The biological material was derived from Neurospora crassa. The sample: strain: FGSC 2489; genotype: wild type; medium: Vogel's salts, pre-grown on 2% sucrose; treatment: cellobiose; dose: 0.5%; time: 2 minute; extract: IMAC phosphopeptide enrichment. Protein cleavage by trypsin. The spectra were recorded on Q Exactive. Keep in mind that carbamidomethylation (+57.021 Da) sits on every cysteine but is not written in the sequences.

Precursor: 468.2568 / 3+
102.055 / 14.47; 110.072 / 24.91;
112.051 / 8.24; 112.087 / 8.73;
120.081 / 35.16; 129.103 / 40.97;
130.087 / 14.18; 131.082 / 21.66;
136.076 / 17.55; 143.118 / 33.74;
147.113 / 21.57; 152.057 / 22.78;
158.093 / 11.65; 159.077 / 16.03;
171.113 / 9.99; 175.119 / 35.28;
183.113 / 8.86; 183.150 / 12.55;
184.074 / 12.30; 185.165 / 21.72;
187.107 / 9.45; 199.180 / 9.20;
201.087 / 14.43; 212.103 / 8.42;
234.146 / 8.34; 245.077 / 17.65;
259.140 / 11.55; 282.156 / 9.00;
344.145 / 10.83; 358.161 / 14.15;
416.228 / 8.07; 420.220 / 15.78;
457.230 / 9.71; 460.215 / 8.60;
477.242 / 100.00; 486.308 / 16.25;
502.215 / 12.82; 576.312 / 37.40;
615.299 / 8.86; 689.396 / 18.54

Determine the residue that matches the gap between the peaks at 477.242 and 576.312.
gap=99.070; residue=valine (V); residue mass=99.068

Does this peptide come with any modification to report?
No, nothing to report.

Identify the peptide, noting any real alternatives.
SAVDEIVLVGGSTR 99%

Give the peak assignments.
y1 +R 175.119 | y4 +GST 420.220 | y5 +G 477.242 | y6 +V 576.312 | y7 +L 689.396 | b2 +SA 159.077 | b5 +VDE 502.215 | b6 +I 615.299 | y1-NH3 158.093 | y2-NH3 259.140 | y5-NH3 460.215 | a2 131.082 | internal AV-CO 143.118 | internal AV 171.113 | internal DE 245.077 | internal VDE 344.145 | internal DEI 358.161 | internal VDEI 457.230 | Imm-E 102.055 | Imm-R-NH3 112.087

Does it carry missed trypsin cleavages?
None present.

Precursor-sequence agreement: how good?
The m/z calculates to 468.2561, so the error is +1.6 ppm.

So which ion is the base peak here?
Peak at m/z 477.242, assigned y5: the last 5 residues (GGSTR), charge 1+.

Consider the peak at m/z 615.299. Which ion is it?
m/z 615.299 is labelled b6, which refers to the first 6 residues (SAVDEI), charge 1+.